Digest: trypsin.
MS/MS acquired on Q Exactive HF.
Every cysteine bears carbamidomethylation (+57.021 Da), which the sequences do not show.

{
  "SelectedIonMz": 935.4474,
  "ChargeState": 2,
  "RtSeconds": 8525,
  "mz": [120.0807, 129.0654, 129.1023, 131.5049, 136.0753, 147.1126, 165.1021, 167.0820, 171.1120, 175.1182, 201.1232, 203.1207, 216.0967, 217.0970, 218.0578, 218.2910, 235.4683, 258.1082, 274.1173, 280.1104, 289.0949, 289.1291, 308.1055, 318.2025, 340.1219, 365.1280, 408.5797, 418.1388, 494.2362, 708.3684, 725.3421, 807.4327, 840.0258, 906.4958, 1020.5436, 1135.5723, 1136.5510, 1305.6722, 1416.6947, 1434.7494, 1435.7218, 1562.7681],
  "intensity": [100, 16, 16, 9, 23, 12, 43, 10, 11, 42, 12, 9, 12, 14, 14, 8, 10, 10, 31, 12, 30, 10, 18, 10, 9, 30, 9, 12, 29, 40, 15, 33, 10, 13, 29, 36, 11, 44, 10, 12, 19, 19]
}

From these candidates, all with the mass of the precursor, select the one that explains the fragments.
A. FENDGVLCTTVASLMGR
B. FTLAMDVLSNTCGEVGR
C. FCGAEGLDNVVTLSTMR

C fits best.

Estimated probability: 0.99
Peak identities:
ion	m/z
imm F	120.0807
int(GA)	129.0654
int(GL)	171.1120
y1+	175.1182
int(VT)	201.1232
int(CG)	218.0578
int(GAE)	258.1082
a2+	280.1104
int(CGA)	289.0949
y2-NH3+	289.1291
b2+	308.1055
b3+	365.1280
int(CGAE)	418.1388
y4+	494.2362
y6+	708.3684
y7+	807.4327
y8+	906.4958
y9+	1020.5436
y10+	1135.5723
y12+	1305.6722
y13-H2O+	1416.6947
y15+	1562.7681